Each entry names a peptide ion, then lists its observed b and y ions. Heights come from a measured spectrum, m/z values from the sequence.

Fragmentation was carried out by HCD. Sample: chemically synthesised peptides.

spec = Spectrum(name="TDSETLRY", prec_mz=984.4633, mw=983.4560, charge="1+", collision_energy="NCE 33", mzs=[182.081, 217.082, 304.114, 338.182, 433.157, 451.266, 534.204, 552.314, 647.288, 681.357, 768.389, 803.389, 883.416], intensities=[0.014, 0.051, 0.033, 0.028, 0.047, 0.026, 0.081, 0.162, 0.032, 0.017, 1.000, 0.120, 0.024], ann=["y1", "b2", "b3", "y2", "b4", "y3", "b5", "y4", "b6", "y5", "y6", "b7", "y7"])

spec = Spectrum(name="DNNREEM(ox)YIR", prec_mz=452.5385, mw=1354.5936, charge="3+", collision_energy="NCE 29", mzs=[175.119, 226.137, 230.077, 288.203, 299.655, 364.176, 451.266, 500.221, 506.748, 563.769, 598.302, 620.791, 629.264, 727.344, 758.306, 905.342], intensities=[0.413, 0.026, 0.182, 0.389, 0.033, 0.016, 1.000, 0.071, 0.107, 0.782, 0.178, 0.123, 0.097, 0.059, 0.168, 0.022], ann=["y1", "y3(2+)", "b2", "y2", "y4(2+)", "y5(2+)", "y3", "b4", "y7(2+)", "y8(2+)", "y4", "y9(2+)", "b5", "y5", "b6", "b7"])

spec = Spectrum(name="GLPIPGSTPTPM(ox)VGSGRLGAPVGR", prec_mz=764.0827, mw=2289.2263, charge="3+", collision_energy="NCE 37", mzs=[171.113, 175.119, 232.140, 268.166, 381.250, 428.262, 441.767, 499.299, 513.794, 556.320, 563.328, 669.404, 685.372, 735.896, 784.422, 834.946, 878.462, 906.973, 955.499, 980.520], intensities=[0.286, 0.337, 0.035, 1.000, 0.061, 0.119, 0.036, 0.055, 0.101, 0.065, 0.096, 0.073, 0.240, 0.044, 0.631, 0.081, 0.142, 0.221, 0.593, 0.089], ann=["b2", "y1", "y2", "b3", "b4", "y4", "y9(2+)", "y5", "y11(2+)", "y6", "y12(2+)", "y7", "y14(2+)", "y15(2+)", "y16(2+)", "y17(2+)", "y18(2+)", "y19(2+)", "y20(2+)", "b21(2+)"])

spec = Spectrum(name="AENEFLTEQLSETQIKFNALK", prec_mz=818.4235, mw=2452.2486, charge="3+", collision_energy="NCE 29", mzs=[147.113, 201.087, 260.197, 315.130, 331.234, 444.173, 445.277, 531.819, 591.241, 592.345, 639.856, 696.398, 704.325, 720.440, 760.428, 824.949, 833.524, 875.473, 932.015, 961.583, 1005.549, 1062.631, 1070.070, 1127.092, 1191.673, 1278.705, 1391.789, 1519.848, 1648.891, 1749.938], intensities=[0.169, 0.399, 0.106, 0.247, 0.098, 0.257, 0.109, 0.032, 0.098, 0.200, 0.184, 0.194, 0.054, 0.287, 0.195, 0.418, 0.141, 1.000, 0.655, 0.087, 0.528, 0.280, 0.140, 0.178, 0.116, 0.469, 0.175, 0.052, 0.030, 0.051], ann=["y1", "b2", "y2", "b3", "y3", "b4", "y4", "y9(2+)", "b5", "y5", "y11(2+)", "y12(2+)", "b6", "y6", "y13(2+)", "y14(2+)", "y7", "y15(2+)", "y16(2+)", "y8", "y17(2+)", "y9", "y18(2+)", "y19(2+)", "y10", "y11", "y12", "y13", "y14", "y15"])

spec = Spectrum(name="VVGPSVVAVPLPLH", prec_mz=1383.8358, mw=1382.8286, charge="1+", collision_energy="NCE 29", mzs=[156.077, 256.166, 269.161, 353.218, 366.214, 440.250, 479.298, 539.319, 576.350, 638.387, 675.419, 709.424, 746.456, 808.493, 845.524, 905.545, 944.593, 1018.630, 1031.625, 1128.678, 1185.699, 1228.766, 1284.767], intensities=[0.070, 0.005, 0.008, 0.004, 0.499, 0.062, 0.020, 0.086, 1.000, 0.048, 0.124, 0.280, 0.096, 0.226, 0.043, 0.023, 0.012, 0.079, 0.005, 0.022, 0.071, 0.031, 0.007], ann=["y1", "b3", "y2", "b4", "y3", "b5", "y4", "b6", "y5", "b7", "y6", "b8", "y7", "b9", "y8", "b10", "y9", "b11", "y10", "y11", "y12", "b13", "y13"])

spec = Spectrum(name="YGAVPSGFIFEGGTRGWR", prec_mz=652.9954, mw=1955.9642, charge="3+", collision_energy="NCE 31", mzs=[175.119, 221.092, 292.129, 391.198, 395.209, 418.220, 533.265, 589.807, 663.341, 691.852, 735.368, 783.894, 789.411, 833.428, 868.947, 897.458], intensities=[0.035, 0.209, 0.356, 0.031, 0.008, 0.005, 0.013, 0.017, 0.015, 0.051, 0.080, 1.000, 0.024, 0.067, 0.035, 0.065], ann=["y1", "b2", "b3", "b4", "y7(2+)", "y3", "y9(2+)", "y10(2+)", "y11(2+)", "y12(2+)", "y13(2+)", "y14(2+)", "y7", "y15(2+)", "y16(2+)", "y17(2+)"])

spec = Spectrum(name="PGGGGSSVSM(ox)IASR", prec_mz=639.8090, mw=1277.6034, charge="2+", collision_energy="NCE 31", mzs=[155.081, 175.119, 212.103, 262.151, 269.124, 326.146, 333.188, 413.178, 446.272, 500.210, 591.283, 593.308, 680.340, 779.408, 866.440, 953.472, 1010.494, 1067.515, 1124.536, 1181.558], intensities=[1.000, 0.389, 0.601, 0.250, 0.415, 0.335, 0.414, 0.292, 0.181, 0.155, 0.326, 0.194, 0.836, 0.457, 0.840, 0.470, 0.313, 0.186, 0.508, 0.875], ann=["b2", "y1", "b3", "y2", "b4", "b5", "y3", "b6", "y4", "b7", "y13(2+)", "y5", "y6", "y7", "y8", "y9", "y10", "y11", "y12", "y13"])

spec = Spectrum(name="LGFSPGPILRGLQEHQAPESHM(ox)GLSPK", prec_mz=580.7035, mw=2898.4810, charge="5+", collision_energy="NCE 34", mzs=[147.113, 171.113, 244.166, 251.155, 318.181, 331.198, 393.202, 405.213, 436.718, 444.282, 478.898, 501.303, 549.766, 559.287, 601.328, 648.339, 656.340, 673.334, 711.029, 717.843, 748.723, 751.391, 781.074, 785.397, 800.081, 800.402, 832.432, 861.443, 872.429, 1001.472, 1098.525, 1169.562, 1297.620], intensities=[0.234, 0.807, 1.000, 0.048, 0.259, 0.387, 0.140, 0.253, 0.404, 0.024, 0.100, 0.368, 0.531, 0.033, 0.137, 0.294, 0.032, 0.034, 0.047, 0.078, 0.042, 0.099, 0.319, 0.088, 0.428, 0.562, 0.414, 0.158, 0.083, 0.052, 0.348, 0.148, 0.034], ann=["y1", "b2", "y2", "y5(2+)", "b3", "y3", "y7(2+)", "b4", "y8(2+)", "y4", "y13(3+)", "y5", "y10(2+)", "b6", "b17(3+)", "y6", "b7", "y18(3+)", "y19(3+)", "y13(2+)", "y20(3+)", "b21(3+)", "y21(3+)", "y7", "y22(3+)", "b22(3+)", "y23(3+)", "y24(3+)", "y8", "y9", "y10", "y11", "y12"])

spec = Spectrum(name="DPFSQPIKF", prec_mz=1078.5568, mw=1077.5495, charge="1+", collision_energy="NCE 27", mzs=[213.087, 294.181, 360.155, 407.265, 447.187, 504.318, 575.246, 632.377, 672.299, 719.409, 785.383, 866.477, 913.478, 963.530], intensities=[0.027, 0.141, 0.087, 0.016, 0.071, 0.575, 0.229, 0.042, 0.062, 0.106, 0.123, 0.054, 0.055, 1.000], ann=["b2", "y2", "b3", "y3", "b4", "y4", "b5", "y5", "b6", "y6", "b7", "y7", "b8", "y8"])

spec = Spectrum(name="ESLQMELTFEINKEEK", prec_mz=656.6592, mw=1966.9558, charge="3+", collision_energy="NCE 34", mzs=[147.113, 217.082, 276.155, 405.198, 445.235, 458.225, 518.769, 533.293, 569.293, 625.835, 647.336, 690.356, 755.877, 760.420, 819.906, 876.448, 889.463, 1036.531, 1137.579, 1250.663, 1379.705, 1510.746], intensities=[1.000, 0.423, 0.510, 0.207, 0.116, 0.130, 0.459, 0.263, 0.562, 0.552, 0.701, 0.435, 0.793, 0.642, 0.182, 0.100, 0.954, 0.871, 1.000, 0.274, 0.185, 0.076], ann=["y1", "b2", "y2", "y3", "y7(2+)", "b4", "y8(2+)", "y4", "y9(2+)", "y10(2+)", "y5", "y11(2+)", "y12(2+)", "y6", "y13(2+)", "y14(2+)", "y7", "y8", "y9", "y10", "y11", "y12"])

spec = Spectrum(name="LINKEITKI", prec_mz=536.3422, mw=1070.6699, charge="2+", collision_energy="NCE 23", mzs=[132.102, 227.175, 260.197, 341.218, 361.245, 423.258, 469.313, 470.795, 474.329, 479.800, 598.356, 603.371, 711.440, 731.466, 812.488, 845.509, 940.583, 958.593], intensities=[0.072, 0.501, 0.247, 0.105, 0.151, 0.476, 0.044, 0.653, 0.086, 1.000, 0.107, 0.147, 0.208, 0.131, 0.544, 0.940, 0.100, 0.126], ann=["y1", "b2", "y2", "b3", "y3", "y7(2+)", "b4", "b8(2+)", "y4", "y8(2+)", "b5", "y5", "b6", "y6", "b7", "y7", "b8", "y8"])

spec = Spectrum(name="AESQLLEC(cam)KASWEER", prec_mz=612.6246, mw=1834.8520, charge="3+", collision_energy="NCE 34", mzs=[175.119, 201.087, 217.106, 288.119, 304.162, 416.178, 433.204, 453.227, 529.262, 533.243, 597.764, 619.283, 654.306, 706.315, 710.848, 766.856, 774.877, 777.353, 818.393, 882.915, 905.448, 1065.478, 1194.521, 1307.605, 1420.689], intensities=[0.239, 0.733, 0.046, 0.075, 0.432, 0.056, 0.181, 0.105, 0.054, 0.390, 0.273, 0.221, 0.493, 0.741, 0.487, 0.124, 0.054, 1.000, 0.605, 0.049, 0.374, 0.568, 0.536, 0.290, 0.111], ann=["y1", "b2", "y3(2+)", "b3", "y2", "b4", "y3", "y7(2+)", "b5", "y8(2+)", "y9(2+)", "y4", "y10(2+)", "y5", "y11(2+)", "b13(2+)", "y12(2+)", "y6", "y13(2+)", "y14(2+)", "y7", "y8", "y9", "y10", "y11"])

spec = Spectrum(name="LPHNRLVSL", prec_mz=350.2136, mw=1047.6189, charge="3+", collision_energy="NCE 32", mzs=[110.071, 132.102, 211.144, 219.134, 309.677, 348.203, 366.219, 415.753, 419.748, 459.269, 462.246, 468.275, 587.388, 618.347, 701.430, 731.431, 830.500, 838.489], intensities=[0.330, 0.613, 0.160, 0.258, 1.000, 0.049, 0.230, 0.093, 0.136, 0.039, 0.015, 0.034, 0.024, 0.273, 0.172, 0.074, 0.015, 0.103], ann=["imm H", "y1", "b2", "y2", "b5(2+)", "b3", "b6(2+)", "b7(2+)", "y7(2+)", "b8(2+)", "b4", "y8(2+)", "y5", "b5", "y6", "b6", "b7", "y7"])